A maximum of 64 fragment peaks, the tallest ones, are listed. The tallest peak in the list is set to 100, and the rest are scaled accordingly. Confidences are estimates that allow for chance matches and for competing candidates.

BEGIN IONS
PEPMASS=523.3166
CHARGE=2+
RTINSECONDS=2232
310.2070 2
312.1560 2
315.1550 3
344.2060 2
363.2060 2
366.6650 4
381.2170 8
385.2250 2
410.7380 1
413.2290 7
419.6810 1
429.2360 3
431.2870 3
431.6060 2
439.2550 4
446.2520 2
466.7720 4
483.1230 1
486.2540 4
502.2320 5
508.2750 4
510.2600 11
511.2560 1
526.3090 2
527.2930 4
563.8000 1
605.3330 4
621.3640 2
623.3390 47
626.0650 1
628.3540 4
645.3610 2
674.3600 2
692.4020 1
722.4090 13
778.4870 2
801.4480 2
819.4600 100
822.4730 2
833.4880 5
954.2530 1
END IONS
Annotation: 381.2170 = y3, 510.2600 = y4, 623.3390 = y5, 722.4090 = y6, 819.4600 = y7, 466.7720 = y8(2+), 363.2060 = y3-18, 605.3330 = y5-18, 801.4480 = y7-18, 429.2360 = internal-VLES, 439.2550 = internal-PVLE
Match: LLPVLESFK
Match confidence: very high
Alternatives: none found
Modified residues: none; Chemical formula: C51H84N10O13; Precursor mass error: -3.1 ppm; Matched intensity: 72%; Bond coverage: 6 of 8; Termini: one end was not made by the enzyme

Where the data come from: Sampled organism(s): Homo sapiens. The study asks which factors drive structural valve deterioration of bioprosthetic heart valves fixed with ethylene glycol diglycidyl ether (EGDE) instead of glutaraldehyde. Proteomes of EGDE-treated bioprosthetic valves explanted because of structural valve deterioration were compared with native aortic valves excised for calcific aortic valve disease. Protease for the digest: trypsin. Instrument for these spectra: maXis.